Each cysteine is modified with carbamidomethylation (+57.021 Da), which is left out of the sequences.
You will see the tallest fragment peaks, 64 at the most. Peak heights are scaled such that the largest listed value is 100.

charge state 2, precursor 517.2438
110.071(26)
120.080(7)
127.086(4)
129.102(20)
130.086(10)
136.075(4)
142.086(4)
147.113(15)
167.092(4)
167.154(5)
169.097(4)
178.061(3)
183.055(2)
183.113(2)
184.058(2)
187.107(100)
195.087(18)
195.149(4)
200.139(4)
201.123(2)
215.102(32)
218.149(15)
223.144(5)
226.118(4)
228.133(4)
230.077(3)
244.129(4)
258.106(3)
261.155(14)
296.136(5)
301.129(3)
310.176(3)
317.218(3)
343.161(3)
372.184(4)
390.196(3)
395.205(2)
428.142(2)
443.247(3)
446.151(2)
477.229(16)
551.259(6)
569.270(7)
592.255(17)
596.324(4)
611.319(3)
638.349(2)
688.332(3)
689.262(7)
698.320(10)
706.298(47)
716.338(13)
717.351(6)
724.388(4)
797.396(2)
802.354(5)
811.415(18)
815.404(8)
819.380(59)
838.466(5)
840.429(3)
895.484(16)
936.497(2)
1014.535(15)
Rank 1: DVLNDSENK [secure, 99%]
Modified residues: none; Precursor error: +0.7 ppm; Explained intensity: 57%; Bond coverage: 7 of 8; Measured neutral mass: 1032.473 Da; Stretches of unproven order: D1-V2
Marked peaks:
ion	m/z
y1-H2O	129.102
y1-NH3	130.086
y1	147.113
a2	187.107
LN-CO internal	200.139
b2	215.102
LN internal	228.133
ND internal	230.077
y2-NH3	244.129
y2	261.155
b3-H2O	310.176
LND internal	343.161
y3-H2O	372.184
y3	390.196
NDSE internal	446.151
y4	477.229
y5	592.255
y6	706.298
y7-NH3	802.354
y7	819.380

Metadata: The proteins had been digested by trypsin. Note that the instrument was Orbitrap Fusion Lumos.